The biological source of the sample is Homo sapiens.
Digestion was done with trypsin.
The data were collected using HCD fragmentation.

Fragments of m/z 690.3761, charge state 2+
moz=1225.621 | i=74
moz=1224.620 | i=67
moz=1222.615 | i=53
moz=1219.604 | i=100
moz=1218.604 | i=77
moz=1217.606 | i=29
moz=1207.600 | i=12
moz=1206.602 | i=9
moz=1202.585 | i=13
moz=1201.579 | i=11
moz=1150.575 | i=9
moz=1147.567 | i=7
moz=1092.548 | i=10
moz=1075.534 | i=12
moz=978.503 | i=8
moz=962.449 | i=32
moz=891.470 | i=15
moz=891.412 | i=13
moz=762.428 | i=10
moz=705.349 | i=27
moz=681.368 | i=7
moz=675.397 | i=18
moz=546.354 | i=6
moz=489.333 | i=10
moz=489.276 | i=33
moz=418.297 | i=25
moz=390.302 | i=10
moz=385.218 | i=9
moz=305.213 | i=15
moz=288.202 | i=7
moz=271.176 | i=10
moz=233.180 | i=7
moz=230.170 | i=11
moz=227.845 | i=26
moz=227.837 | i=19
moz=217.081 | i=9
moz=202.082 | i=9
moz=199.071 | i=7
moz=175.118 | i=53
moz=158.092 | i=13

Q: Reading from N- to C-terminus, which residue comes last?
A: It is arginine (R).

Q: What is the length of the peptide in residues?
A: 10 residues.

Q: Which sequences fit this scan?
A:
  (+304.21)-LAGESESNLR - confident

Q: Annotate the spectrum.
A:
175.118 → y(1)
288.202 → y(2)
489.276 → y(4)
705.349 → y(6)
891.412 → y(8)
962.449 → y(9)
418.297 → b(1)
489.333 → b(2)
546.354 → b(3)
675.397 → b(4)
762.428 → b(5)
891.470 → b(6)
978.503 → b(7)
1092.548 → b(8)
158.092 → y(1)-17
271.176 → y(2)-17
385.218 → y(3)-17
390.302 → a(1)
681.368 → prec-18(2+)
305.213 → cleaved tag

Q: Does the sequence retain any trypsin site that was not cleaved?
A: Count: 0.

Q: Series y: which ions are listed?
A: y1, y2, y4, y6, y8 and y9.